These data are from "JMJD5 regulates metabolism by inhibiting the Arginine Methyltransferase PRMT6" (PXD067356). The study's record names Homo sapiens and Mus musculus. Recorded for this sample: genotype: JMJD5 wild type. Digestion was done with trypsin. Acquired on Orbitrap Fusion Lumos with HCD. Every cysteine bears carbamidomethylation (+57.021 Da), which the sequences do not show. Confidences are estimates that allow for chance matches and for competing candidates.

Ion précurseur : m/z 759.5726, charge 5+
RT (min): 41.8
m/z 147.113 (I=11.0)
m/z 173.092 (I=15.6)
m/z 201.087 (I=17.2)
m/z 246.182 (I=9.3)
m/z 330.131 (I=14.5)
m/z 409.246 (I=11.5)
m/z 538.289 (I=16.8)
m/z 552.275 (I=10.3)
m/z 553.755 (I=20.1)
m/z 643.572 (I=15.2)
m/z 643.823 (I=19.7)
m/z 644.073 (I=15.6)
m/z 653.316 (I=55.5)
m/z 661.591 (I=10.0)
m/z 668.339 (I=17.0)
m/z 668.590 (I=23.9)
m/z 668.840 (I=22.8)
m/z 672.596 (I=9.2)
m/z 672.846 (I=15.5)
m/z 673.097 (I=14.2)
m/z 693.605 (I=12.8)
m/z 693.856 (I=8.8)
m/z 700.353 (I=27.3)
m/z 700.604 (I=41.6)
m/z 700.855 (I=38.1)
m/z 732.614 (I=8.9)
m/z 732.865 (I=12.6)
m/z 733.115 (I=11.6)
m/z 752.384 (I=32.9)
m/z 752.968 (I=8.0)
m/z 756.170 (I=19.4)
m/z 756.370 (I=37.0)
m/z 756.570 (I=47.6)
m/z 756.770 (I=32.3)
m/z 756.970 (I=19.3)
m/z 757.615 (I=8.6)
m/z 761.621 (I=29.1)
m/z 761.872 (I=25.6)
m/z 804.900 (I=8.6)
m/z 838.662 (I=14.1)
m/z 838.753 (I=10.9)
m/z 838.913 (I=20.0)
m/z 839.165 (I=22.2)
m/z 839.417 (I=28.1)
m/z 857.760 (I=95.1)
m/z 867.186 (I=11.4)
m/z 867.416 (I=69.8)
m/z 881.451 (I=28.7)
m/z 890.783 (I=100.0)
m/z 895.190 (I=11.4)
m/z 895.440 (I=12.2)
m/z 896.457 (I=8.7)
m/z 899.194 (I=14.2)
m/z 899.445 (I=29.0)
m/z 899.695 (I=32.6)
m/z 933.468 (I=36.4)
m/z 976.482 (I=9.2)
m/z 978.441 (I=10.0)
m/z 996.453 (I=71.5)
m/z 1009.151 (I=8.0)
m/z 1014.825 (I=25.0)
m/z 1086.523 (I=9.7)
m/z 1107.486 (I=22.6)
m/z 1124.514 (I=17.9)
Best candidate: AEELHYPLGERRSDYDREALLGVQEDVDEYVK [fairly high]
Modified residues: none; Intensity explained: 54%; Cleavages seen: 13 of 31; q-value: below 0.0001; Source protein: Reticulocalbin-2 (RCN2, Q14257); Organism: Homo sapiens
Peak labels:
y1 147.113
a2 173.092
b2 201.087
y2 246.182
b3 330.131
y3 409.246
y4 538.289
y9-H2O++ 553.755
y5 653.316
y6 752.384
precursor-NH3^5 756.170
precursor-NH3^5 iso1 756.370
precursor-NH3^5 iso2 756.570
precursor-NH3^5 iso3 756.770
b21+++ 838.753
b22+++ 857.760
y7 867.416
b23+++ 890.783
b24+++ 933.468
b25+++ 976.482
y8-H2O 978.441
y8 996.453
b26+++ 1014.825
y9-NH3 1107.486
y9 1124.514